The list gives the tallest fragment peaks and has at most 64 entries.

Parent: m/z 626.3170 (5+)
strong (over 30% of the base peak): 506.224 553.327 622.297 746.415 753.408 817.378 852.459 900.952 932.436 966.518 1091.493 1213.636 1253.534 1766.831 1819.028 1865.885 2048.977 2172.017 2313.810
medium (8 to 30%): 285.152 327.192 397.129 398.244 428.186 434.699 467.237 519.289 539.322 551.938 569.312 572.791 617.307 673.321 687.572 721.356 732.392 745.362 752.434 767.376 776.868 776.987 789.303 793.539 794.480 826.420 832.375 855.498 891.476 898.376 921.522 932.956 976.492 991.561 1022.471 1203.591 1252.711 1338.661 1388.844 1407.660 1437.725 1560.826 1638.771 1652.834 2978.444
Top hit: VDIKAPEVNLNAPDVDVHGPDWNLKM[Oxidation]PK, highly likely, 90%
Mods: oxidation on M26 | Monoisotopic mass: 3126.5808 Da | Bonds covered: 13 of 27 | Taxon: Homo sapiens | Neutral mass: 3126.549 Da | Residues the ladder does not order: V1-E7, N11-A12, H18-G19, P20-W22, N23-L24, K25-K28
Peak assignments:
519.29,y4
572.79,y9++
721.36,y19+++
746.42,y6
753.41,b7
776.87,y13++
826.42,y14++
852.46,b8
932.44,y16++
966.52,b9
1338.66,y11
1437.73,y12
1766.83,y15
2048.98,y18

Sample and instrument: Species of origin: Homo sapiens. Conditions of this sample: material: esophageal biopsy. Digestion enzyme: trypsin. Instrument | timsTOF Pro 2.